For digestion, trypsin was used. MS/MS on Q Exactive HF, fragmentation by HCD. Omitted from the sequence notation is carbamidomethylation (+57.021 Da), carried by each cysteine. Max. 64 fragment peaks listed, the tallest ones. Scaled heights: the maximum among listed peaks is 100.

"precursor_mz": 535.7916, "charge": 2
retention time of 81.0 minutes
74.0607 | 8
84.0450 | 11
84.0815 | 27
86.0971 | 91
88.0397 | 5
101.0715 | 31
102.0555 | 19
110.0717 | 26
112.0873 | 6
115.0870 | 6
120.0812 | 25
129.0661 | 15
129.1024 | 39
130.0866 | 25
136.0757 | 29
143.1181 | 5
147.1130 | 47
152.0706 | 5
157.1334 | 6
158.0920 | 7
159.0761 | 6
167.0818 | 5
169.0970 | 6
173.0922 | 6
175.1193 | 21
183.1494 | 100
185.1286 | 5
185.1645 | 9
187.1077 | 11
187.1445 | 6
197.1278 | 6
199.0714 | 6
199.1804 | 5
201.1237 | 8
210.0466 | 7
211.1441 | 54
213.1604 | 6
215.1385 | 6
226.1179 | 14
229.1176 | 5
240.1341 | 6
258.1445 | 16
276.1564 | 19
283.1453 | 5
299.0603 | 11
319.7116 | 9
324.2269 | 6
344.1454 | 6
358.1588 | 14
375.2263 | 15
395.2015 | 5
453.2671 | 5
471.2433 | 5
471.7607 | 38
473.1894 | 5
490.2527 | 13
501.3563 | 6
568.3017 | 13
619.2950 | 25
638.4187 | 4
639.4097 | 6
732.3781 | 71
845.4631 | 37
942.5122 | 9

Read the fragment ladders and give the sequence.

The neutral mass calculated from the precursor m/z 535.7916 and charge 2+ is 1069.569 Da.

y series, reading in from the C-terminus, initial value water plus a proton (19.018):
y1 147.1130: +128.0952 = K
y2 276.1564: +129.0434 = E
y3 375.2263: +99.0699 = V
y4 490.2527: +115.0264 = D
y5 619.2950: +129.0423 = E
y6 732.3781: +113.0831 = L/I
y7 845.4631: +113.0850 = L/I
y8 942.5122: +97.0491 = P
Intact peptide (MH+) less the final y ion: 128.06 = a gap that could be Q, or A + G

Series: b; read from: N-terminus; start: a proton (1.007):
b ion 129.0661: +128.0588 = a gap that could be Q, or A + G
b ion 226.1179: +97.0518 = P

Result: {128.0588}PLLEDVEK, incomplete where a mass is shown. Read L as L or I.

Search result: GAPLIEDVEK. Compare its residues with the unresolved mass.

The gap of 128.0588 is GA, calculated 128.059.
The peptide's calculated mass is 1069.566 Da.

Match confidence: 0.99
Peak identities: 147.1130 y1 +K, 276.1564 y2 +E, 375.2263 y3 +V, 490.2527 y4 +D, 619.2950 y5 +E, 732.3781 y6 +I, 845.4631 y7 +L, 942.5122 y8 +P, 471.7607 y8++, 129.0661 b2 +GA, 226.1179 b3 +P, 129.1024 y1-H2O, 130.0866 y1-NH3, 258.1445 y2-H2O, 101.0715 a2, 169.0970 internal-AP, 183.1494 internal-PL-CO, 201.1237 internal-VE-CO, 211.1441 internal-PL, 229.1176 internal-VE, 324.2269 internal-PLI, 344.1454 internal-EDV, 358.1588 internal-IED, 471.2433 internal-LIED, 473.1894 internal-EDVE, 568.3017 internal-PLIED, 84.0450 Imm-E-H2O, 84.0815 Imm-K-NH3, 86.0971 Imm-L/I, 88.0397 Imm-D, 102.0555 Imm-E